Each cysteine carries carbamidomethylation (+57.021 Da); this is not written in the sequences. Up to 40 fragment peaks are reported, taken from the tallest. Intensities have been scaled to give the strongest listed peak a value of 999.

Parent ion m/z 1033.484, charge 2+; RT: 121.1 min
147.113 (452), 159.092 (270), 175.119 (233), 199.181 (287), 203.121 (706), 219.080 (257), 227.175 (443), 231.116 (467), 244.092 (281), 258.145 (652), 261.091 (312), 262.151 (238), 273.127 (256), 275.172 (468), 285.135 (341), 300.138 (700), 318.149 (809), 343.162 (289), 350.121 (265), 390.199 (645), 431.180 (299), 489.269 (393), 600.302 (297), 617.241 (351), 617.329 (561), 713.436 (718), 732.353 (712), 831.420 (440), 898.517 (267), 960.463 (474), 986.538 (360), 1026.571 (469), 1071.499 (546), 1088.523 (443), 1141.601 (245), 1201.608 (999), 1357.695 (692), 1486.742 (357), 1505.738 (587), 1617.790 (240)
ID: MVSMMEGVIQEVDQVDQK
Confidence in the match: very high
Mods: none
Theoretical neutral mass: 2064.9530 Da
Intensity explained: 72%
Backbone bonds with an ion: 15 of 17
Taxon: Mus musculus
Precursor neutral mass: 2064.953 Da
Ions assigned: y1 147.113; y2 275.172; y3 390.199; y4 489.269; y5 617.329; y6 732.353; y7 831.420; y8 960.463; y9 1088.523; y10 1201.608; y12 1357.695; y13 1486.742; y14 1617.790; b2 231.116; b3 318.149; y2-NH3 258.145; y5-NH3 600.302; y9-NH3 1071.499; b3-H2O 300.138; b4-H2O 431.180; a2 203.121; internal-SM 219.080; internal-DQ 244.092; internal-ME 261.091; internal-VDQ 343.162; internal-SMM 350.121

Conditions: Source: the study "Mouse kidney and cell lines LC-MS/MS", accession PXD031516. The sample derives from Mus musculus. Digestion was done with trypsin. Peptides were fragmented with HCD.